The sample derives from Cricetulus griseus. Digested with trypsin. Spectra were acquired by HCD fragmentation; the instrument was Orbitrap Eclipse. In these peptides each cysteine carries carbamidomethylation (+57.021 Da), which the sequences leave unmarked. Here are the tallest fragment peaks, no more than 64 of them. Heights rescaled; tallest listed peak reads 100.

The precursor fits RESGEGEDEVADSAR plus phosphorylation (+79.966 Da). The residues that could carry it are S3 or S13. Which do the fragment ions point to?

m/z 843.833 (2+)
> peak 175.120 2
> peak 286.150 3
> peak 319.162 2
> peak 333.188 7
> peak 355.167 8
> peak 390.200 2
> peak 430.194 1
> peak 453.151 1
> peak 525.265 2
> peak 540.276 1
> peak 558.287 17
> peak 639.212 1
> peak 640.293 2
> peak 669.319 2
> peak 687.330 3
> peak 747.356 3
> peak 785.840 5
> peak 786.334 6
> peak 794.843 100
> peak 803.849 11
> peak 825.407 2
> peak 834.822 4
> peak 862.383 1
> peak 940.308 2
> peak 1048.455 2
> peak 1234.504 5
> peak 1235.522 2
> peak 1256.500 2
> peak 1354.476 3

Supporting ion data: y(3) at 333.188, y(7) at 747.356 and y(12) at 1234.504. Fit: S3, not S13. The peptide is RES[Phospho]GEGEDEVADSAR, with the modification on S3.

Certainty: 99%
Peak labels: 794.843 precursor-H3PO4++, 355.167 b(3)-H3PO4, 333.188 y(3), 1234.504 y(12), 834.822 precursor-H2O++, 747.356 y(7), 286.150 b(2), 1354.476 b(12), 1048.455 y(10), 1256.500 b(12)-H3PO4, 175.120 y(1), 940.308 b(8), 639.212 b(5), 453.151 b(3), 862.383 y(8)